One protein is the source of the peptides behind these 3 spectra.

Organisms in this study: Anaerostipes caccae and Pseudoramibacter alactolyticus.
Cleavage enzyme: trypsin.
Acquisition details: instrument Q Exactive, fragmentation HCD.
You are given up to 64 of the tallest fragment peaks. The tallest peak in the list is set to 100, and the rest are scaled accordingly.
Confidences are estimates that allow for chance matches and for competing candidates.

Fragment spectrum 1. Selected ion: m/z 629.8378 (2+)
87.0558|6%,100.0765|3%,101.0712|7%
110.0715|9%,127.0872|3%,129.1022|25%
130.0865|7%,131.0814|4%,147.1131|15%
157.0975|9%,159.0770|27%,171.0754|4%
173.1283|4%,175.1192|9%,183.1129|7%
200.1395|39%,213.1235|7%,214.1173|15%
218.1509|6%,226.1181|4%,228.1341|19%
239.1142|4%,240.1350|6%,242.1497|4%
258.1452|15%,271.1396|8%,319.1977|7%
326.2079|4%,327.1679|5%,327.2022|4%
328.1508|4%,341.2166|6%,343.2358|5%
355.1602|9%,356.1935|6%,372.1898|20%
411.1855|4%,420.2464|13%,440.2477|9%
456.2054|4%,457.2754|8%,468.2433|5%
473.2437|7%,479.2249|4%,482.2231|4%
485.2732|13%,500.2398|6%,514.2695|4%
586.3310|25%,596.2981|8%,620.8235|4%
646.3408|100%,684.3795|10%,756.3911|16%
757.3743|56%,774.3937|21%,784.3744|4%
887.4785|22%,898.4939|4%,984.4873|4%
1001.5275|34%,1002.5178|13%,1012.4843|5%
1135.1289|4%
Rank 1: TGVNIQPETTAK [secure, 99%]
Fragment matches: 147.1131 (y1), 218.1509 (y2), 319.1977 (y3), 420.2464 (y4), 646.3408 (y6), 774.3937 (y7), 887.4785 (y8), 1001.5275 (y9), 159.0770 (b2), 258.1452 (b3), 372.1898 (b4), 485.2732 (b5), 129.1022 (y1-H2O), 130.0865 (y1-NH3), 200.1395 (y2-H2O), 756.3911 (y7-H2O), 757.3743 (y7-NH3), 240.1350 (b3-H2O), 355.1602 (b4-NH3), 468.2433 (b5-NH3), 131.0814 (a2), 457.2754 (a5), 157.0975 (int(GV)), 214.1173 (int(VN)), 226.1181 (int(QP)), 228.1341 (int(NI)), 242.1497 (int(IQ)), 271.1396 (int(GVN)), 327.2022 (int(VNI)), 328.1508 (int(PET)), 356.1935 (int(NIQ)), 500.2398 (int(PETTA)), 87.0558 (immonium N), 101.0712 (immonium Q)

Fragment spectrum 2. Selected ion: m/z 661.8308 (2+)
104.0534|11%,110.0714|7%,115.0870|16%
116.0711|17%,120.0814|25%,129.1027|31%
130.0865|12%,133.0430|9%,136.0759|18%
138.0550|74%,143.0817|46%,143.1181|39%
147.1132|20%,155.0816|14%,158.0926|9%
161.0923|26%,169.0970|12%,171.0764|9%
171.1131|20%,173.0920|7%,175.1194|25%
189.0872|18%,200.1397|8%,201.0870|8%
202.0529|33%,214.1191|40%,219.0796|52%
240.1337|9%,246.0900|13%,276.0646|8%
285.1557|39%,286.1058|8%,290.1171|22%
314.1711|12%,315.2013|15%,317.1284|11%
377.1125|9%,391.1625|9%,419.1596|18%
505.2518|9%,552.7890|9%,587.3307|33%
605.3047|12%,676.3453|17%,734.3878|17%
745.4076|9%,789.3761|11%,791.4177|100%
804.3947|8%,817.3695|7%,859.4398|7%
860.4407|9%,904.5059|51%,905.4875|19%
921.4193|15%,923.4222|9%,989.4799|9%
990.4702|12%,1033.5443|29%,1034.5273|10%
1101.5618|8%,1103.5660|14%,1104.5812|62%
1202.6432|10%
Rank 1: AM(+15.99)AELGFGANAVR [secure, 99%]
Fragment matches: 175.1194 (y1), 587.3307 (y6), 791.4177 (y8), 904.5059 (y9), 1033.5443 (y10), 1104.5812 (y11), 552.7890 (y11²⁺), 219.0796 (b2), 290.1171 (b3), 419.1596 (b4), 158.0926 (y1-NH3), 155.0816 (b2-CH4SO), 391.1625 (a4), 285.1557 (int(NAV)), 314.1711 (int(AEL)), 104.0534 (immonium M), 120.0814 (immonium F)

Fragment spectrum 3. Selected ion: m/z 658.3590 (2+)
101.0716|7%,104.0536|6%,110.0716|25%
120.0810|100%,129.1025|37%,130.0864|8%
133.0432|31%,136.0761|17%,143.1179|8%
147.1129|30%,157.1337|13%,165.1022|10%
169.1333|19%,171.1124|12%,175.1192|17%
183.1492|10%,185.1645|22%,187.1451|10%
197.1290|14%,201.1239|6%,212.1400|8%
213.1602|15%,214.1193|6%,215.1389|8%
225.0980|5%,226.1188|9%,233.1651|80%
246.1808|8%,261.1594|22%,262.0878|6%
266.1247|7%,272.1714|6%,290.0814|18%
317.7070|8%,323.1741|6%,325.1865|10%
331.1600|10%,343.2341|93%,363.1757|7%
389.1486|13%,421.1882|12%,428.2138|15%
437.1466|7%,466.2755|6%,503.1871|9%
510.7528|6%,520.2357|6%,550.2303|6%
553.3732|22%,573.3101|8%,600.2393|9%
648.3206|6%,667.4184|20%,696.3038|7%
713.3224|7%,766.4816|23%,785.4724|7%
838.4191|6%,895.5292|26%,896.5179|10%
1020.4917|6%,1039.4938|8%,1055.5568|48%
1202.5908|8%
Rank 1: LFC(+57.02)EVNPIPVK [secure, 99%]
Fragment matches: 147.1129 (y1), 246.1808 (y2), 343.2341 (y3), 553.3732 (y5), 667.4184 (y6), 766.4816 (y7), 895.5292 (y8), 1055.5568 (y9), 261.1594 (b2), 421.1882 (b3), 550.2303 (b4), 129.1025 (y1-H2O), 130.0864 (y1-NH3), 233.1651 (a2), 169.1333 (int(PV-CO)), 197.1290 (int(PV)), 214.1193 (int(VN)), 262.0878 (int(C(+57.02)E-CO)), 290.0814 (int(C(+57.02)E)), 325.1865 (int(NPI)), 389.1486 (int(C(+57.02)EV)), 437.1466 (int(FC(+57.02)E)), 120.0810 (immonium F), 133.0432 (immonium C(cam))

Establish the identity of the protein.
4-hydroxy-tetrahydrodipicolinate synthase (dapA, B0M935, Anaerostipes caccae).

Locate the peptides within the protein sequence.
TGVNIQPETTAK (143-154), LFCEVNPIPVK (248-258), AMAELGFGANAVR (260-272).

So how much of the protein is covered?
12% of the protein: 36 of 296 residues.